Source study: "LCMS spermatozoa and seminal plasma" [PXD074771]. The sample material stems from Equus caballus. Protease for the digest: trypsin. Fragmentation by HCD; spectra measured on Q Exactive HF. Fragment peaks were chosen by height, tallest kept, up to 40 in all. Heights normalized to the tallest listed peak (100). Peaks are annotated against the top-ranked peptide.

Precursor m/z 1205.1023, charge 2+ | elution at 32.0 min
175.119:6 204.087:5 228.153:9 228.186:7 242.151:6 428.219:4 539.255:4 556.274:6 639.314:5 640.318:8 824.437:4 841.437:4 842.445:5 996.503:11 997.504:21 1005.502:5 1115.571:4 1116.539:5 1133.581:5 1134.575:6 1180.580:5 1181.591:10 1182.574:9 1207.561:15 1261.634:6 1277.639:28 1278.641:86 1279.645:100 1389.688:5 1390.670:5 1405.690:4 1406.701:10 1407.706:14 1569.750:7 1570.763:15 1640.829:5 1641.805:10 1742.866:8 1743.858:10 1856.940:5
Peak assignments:
175.119	y_1
996.503	y_9
1180.580	y_11
1277.639	y_12
639.314	y_12^2
1405.690	y_13
242.151	b_2
556.274	b_5
841.437	b_8
539.255	b_5-NH3
Match: IQGQELTAYQPPSPPAQSGFHR
Est. probability: 90%
Precursor error: +1.1 ppm
Matched intensity: 16%
Cleavages seen: 8 of 21
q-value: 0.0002
Protein match: Phosphatidylethanolamine binding protein 4 (PEBP4, A0A9L0T910)
Protein positions: 237-258
Taxon: Equus caballus
Precursor neutral mass: 2408.190 Da
Order not shown by the fragments: I1-Q2, G3-E5, L6-A8, P12-S13, P14-H21